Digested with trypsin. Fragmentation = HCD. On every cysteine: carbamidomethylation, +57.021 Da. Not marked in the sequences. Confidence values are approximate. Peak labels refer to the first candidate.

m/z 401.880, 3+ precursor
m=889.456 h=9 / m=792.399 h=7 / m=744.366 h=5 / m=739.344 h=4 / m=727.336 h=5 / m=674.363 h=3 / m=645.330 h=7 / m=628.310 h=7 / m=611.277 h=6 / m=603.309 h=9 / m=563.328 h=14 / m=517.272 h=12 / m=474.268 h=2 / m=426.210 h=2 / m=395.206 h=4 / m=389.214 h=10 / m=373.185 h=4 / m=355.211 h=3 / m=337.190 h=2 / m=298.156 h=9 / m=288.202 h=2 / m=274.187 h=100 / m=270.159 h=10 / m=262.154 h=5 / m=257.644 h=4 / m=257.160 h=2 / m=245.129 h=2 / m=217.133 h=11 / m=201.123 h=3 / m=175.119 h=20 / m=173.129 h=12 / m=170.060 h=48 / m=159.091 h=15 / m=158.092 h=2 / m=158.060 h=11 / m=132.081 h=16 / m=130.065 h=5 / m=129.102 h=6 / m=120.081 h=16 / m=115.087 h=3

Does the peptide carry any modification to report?
Nope.

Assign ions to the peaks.
175.119 [y1 +R]; 274.187 [y2 +V]; 389.214 [y3 +D]; 517.272 [y4 +Q]; 645.330 [y5 +Q]; 792.399 [y6 +F]; 889.456 [y7 +P]; 158.092 [b2^2 +WK]; 257.160 [y2-NH3]; 628.310 [y5-NH3]; 298.156 [b2-NH3]; 395.206 [b3-NH3]; 217.133 [int PF-CO]; 245.129 [int PF]; 373.185 [int PFQ]; 120.081 [F immonium]; 159.091 [W immonium]

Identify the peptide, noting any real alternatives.
WKPFQQDVR
How sure: 99%
Close rivals: n/a

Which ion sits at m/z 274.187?
The peak at m/z 274.187 is assigned to y2, which represents the last 2 residues (VR), charge 1+.